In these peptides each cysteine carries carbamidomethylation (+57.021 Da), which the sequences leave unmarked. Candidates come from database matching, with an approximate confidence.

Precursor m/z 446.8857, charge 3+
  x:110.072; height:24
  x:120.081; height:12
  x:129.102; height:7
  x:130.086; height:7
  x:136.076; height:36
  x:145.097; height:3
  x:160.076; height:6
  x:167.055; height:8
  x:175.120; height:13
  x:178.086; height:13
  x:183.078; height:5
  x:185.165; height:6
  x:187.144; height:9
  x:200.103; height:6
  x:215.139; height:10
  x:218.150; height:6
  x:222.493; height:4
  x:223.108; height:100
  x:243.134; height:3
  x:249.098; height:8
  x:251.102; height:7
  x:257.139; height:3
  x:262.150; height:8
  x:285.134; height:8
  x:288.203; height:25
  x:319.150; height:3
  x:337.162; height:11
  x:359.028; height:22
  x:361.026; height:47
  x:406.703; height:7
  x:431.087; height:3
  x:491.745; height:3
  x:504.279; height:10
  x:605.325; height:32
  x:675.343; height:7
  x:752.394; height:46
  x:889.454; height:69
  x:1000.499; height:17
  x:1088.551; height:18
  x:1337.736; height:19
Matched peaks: y1 = 175.12, y2 = 288.20, y4 = 504.28, y5 = 605.33, y6 = 752.39, y7 = 889.45, y9 = 1088.55, b2 = 251.10, a2 = 223.11, int AQ = 200.10, int EL-CO = 215.14, int EL = 243.13, int HF-CO = 257.14, int HF = 285.13, int AQH = 337.16, imm H = 110.07, imm F = 120.08, imm Y = 136.08
Matches:
1. SYAQHFTSELR	high, 99%
Modifications: none | Elemental formula: C59H87N17O19 | Precursor mass error: -0.9 ppm | Organism: Sordaria macrospora | Measured neutral mass: 1337.635 Da

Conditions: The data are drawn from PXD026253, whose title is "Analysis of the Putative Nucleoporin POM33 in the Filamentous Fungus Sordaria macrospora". Sampled organism(s): Sordaria macrospora. Sample conditions: material: mycelium; medium: biomalt maize medium (BMM), liquid; time: 3 days growth; extract: anti-TagRFP-T pulldown, in-gel tryptic digest. Digestion was done with trypsin. Analysis was carried out on Q Exactive HF. The software merged each recognised isotope cluster into one peak at charge 1.